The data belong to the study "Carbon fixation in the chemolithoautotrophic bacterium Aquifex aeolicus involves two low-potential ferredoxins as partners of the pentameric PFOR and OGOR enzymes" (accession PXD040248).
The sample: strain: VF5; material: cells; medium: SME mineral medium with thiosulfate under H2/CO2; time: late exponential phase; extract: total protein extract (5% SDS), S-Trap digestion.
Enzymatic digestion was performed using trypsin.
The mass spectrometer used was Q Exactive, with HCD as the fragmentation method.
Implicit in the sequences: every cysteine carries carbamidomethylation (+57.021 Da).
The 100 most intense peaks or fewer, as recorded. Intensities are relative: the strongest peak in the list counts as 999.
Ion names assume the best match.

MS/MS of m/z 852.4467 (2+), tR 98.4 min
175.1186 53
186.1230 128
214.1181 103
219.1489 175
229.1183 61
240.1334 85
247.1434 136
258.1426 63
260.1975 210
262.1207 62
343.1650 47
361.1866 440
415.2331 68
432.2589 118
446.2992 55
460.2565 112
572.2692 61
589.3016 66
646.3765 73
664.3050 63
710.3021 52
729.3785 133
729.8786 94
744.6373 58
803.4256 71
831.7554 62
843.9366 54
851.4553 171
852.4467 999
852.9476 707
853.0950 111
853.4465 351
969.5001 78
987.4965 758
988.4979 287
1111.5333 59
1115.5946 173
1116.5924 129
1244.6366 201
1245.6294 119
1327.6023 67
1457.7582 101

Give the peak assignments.
  186.1230 int(NV-CO)
  214.1181 int(NV)
  219.1489 a2
  229.1183 int(VE)
  240.1334 int(EK-H2O)
  247.1434 b2
  258.1426 int(EK)
  260.1975 y2
  262.1207 int(FN)
  361.1866 b3
  432.2589 a4
  446.2992 y4
  460.2565 b4
  572.2692 b5-NH3
  589.3016 b5
  646.3765 y6
  664.3050 b12-H2O^2
  729.3785 y13^2
  729.8786 y13^2 M+1
  843.9366 p-NH3^2
  852.4467 p^2
  852.9476 p^2 M+1
  853.4465 p^2 M+2
  969.5001 y9-H2O
  987.4965 y9
  988.4979 y9 M+1
  1111.5333 b10-H2O
  1115.5946 y10
  1116.5924 y10 M+1
  1244.6366 y11
  1245.6294 y11 M+1
  1327.6023 b12-H2O
  1457.7582 y13

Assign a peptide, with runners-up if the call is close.
VFNVEKPEDAESVLK (0.99)

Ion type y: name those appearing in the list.
y2, y4, y6, y9, y10, y11 and y13.

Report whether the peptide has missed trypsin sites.
There are none.

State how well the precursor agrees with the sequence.
Since the calculated m/z is 852.4462, the error works out to +0.6 ppm.

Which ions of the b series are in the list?
b2, b3, b4 and b5.